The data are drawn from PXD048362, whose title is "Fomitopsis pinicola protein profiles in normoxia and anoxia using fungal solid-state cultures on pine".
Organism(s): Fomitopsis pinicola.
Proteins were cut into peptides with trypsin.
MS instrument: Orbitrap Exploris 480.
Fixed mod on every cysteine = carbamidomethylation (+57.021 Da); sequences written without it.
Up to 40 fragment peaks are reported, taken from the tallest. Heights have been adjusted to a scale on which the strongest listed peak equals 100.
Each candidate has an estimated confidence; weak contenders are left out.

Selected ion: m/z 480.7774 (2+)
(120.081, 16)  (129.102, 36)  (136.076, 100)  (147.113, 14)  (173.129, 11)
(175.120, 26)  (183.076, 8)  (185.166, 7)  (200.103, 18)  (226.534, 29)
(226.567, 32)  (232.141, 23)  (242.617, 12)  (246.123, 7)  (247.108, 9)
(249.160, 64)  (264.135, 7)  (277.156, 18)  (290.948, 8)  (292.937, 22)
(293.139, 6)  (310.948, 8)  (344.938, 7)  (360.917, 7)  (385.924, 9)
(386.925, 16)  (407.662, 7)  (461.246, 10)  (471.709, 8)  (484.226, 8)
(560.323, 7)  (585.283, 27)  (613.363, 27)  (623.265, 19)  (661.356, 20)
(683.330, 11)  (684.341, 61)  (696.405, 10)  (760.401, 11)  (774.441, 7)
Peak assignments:
* 175.12 = y1
* 232.14 = y2
* 461.25 = y5
* 560.32 = y6
* 661.36 = y7
* 774.44 = y8
Potential peptides:
- VSLTVTAGGR - 90%
Modifications: none; Molecular formula: C40H73N13O14; Explained intensity: 12%; Bonds covered: 6 of 9; Protein match: very-long-chain enoyl-CoA reductase (FOMPIDRAFT_1021388, S8G5Y4); Measured neutral mass: 959.540 Da; Order not shown by the fragments: V1-S2, T6-G8